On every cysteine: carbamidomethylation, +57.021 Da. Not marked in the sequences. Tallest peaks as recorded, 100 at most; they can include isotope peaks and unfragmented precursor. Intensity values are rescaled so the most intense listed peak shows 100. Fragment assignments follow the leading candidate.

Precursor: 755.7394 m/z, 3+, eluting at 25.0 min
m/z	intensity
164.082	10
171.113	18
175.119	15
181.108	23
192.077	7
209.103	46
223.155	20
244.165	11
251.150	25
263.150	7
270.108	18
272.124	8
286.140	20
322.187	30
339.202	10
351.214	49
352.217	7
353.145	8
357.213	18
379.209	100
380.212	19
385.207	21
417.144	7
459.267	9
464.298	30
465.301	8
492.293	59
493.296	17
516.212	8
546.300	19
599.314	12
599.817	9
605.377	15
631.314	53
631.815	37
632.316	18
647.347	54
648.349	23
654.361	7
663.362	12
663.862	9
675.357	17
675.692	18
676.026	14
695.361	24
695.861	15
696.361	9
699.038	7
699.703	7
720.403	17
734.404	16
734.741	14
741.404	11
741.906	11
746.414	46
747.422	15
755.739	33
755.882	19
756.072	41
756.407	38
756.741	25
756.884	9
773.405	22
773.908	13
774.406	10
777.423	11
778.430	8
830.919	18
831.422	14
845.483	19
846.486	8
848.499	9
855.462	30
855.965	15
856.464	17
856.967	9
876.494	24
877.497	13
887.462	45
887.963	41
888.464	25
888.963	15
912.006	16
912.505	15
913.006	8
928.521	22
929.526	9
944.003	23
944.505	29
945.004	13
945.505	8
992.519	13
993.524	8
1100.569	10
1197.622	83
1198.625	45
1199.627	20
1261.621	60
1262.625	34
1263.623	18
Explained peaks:
| m/z | ion |
|---|---|
| 175.119 | y1 +R |
| 459.267 | y4 +GQV |
| 546.300 | y5 +S |
| 647.347 | y6 +T |
| 746.414 | y7 +V |
| 845.483 | y8 +V |
| 992.519 | y9 +M[+15.9949] |
| 1261.621 | y12 +PGD |
| 631.314 | y12++ |
| 695.361 | y13++ +K |
| 773.405 | y15++ +GV |
| 830.919 | y16++ +D |
| 887.462 | y17++ +L |
| 944.003 | y18++ +I |
| 675.357 | y19+++ +H |
| 699.038 | y20+++ +A |
| 171.113 | b2 +AV |
| 379.209 | b4 +AH |
| 492.293 | b5 +I |
| 605.377 | b6 +L |
| 720.403 | b7 +D |
| 777.423 | b8 +G |
| 876.494 | b9 +V |
| 928.521 | y9-CH4SO |
| 1100.569 | y11-CH4SO |
| 1197.622 | y12-CH4SO |
| 599.314 | y12-CH4SO++ |
| 663.362 | y13-CH4SO++ |
| 741.404 | y15-CH4SO++ |
| 855.462 | y17-CH4SO++ |
| 912.006 | y18-CH4SO++ |
| 351.214 | a4 |
| 464.298 | a5 |
| 848.499 | a9 |
| 734.404 | p-CH4SO+++ |
| 755.739 | p+++ |
| 181.108 | int. AH-CO |
| 209.103 | int. AH |
| 223.155 | int. HI-CO |
| 251.150 | int. HI |
| 270.108 | int. PGD |
| 272.124 | int. DGV |
| 286.140 | int. LDG |
| 322.187 | int. AHI |
| 385.207 | int. LDGV |
| 417.144 | int. PGDM[+15.9949] |
| 516.212 | int. PGDM[+15.9949]V |
| 352.217 | a4 M+1 |
| 380.212 | b4 M+1 |
| 465.301 | a5 M+1 |
| 493.296 | b5 M+1 |
| 599.817 | y12-CH4SO++ M+1 |
| 631.815 | y12++ M+1 |
| 632.316 | y12++ M+2 |
| 648.349 | y6 M+1 |
| 663.862 | y13-CH4SO++ M+1 |
| 675.692 | y19+++ M+1 |
| 676.026 | y19+++ M+2 |
| 695.861 | y13++ M+1 |
| 696.361 | y13++ M+2 |
| 734.741 | p-CH4SO+++ M+1 |
| 741.906 | y15-CH4SO++ M+1 |
| 747.422 | y7 M+1 |
| 756.072 | p+++ M+1 |
| 756.407 | p+++ M+2 |
| 756.741 | p+++ M+3 |
| 773.908 | y15++ M+1 |
| 774.406 | y15++ M+2 |
| 778.430 | b8 M+1 |
| 831.422 | y16++ M+1 |
| 846.486 | y8 M+1 |
| 855.965 | y17-CH4SO++ M+1 |
| 856.464 | y17-CH4SO++ M+2 |
| 856.967 | y17-CH4SO++ M+3 |
| 877.497 | b9 M+1 |
| 887.963 | y17++ M+1 |
| 888.464 | y17++ M+2 |
| 888.963 | y17++ M+3 |
| 912.505 | y18-CH4SO++ M+1 |
| 913.006 | y18-CH4SO++ M+2 |
| 929.526 | y9-CH4SO M+1 |
| 944.505 | y18++ M+1 |
| 945.004 | y18++ M+2 |
| 945.505 | y18++ M+3 |
| 993.524 | y9 M+1 |
| 1198.625 | y12-CH4SO M+1 |
| 1199.627 | y12-CH4SO M+2 |
| 1262.625 | y12 M+1 |
| 1263.623 | y12 M+2 |
Peptide candidates:
#1 AVAHILDGVKPGDM[+15.9949]VVTSGQVR (very high)
Mods: oxidation on M14; Chemical formula: C97H165N29O31S; Theoretical neutral mass: 2264.1947 Da; Mass error: +0.7 ppm; Bonds covered: 16 of 21; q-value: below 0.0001; From protein: Multidrug transporter, HlyD family (VSAL_I0090, B6EP36); Precursor neutral mass: 2264.196 Da; Stretches of unproven order: A1-V2, P11-D13, G19-V21

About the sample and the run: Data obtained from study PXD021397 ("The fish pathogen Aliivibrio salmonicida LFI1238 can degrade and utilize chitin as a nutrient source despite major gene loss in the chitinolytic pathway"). This one is from Aliivibrio salmonicida LFI1238. Conditions of this sample: strain: LFI1238; medium: minimal medium with 1% beta-chitin as sole carbon source; time: mid-exponential phase. Protein digestion was performed with trypsin. Acquired on Q Exactive with HCD.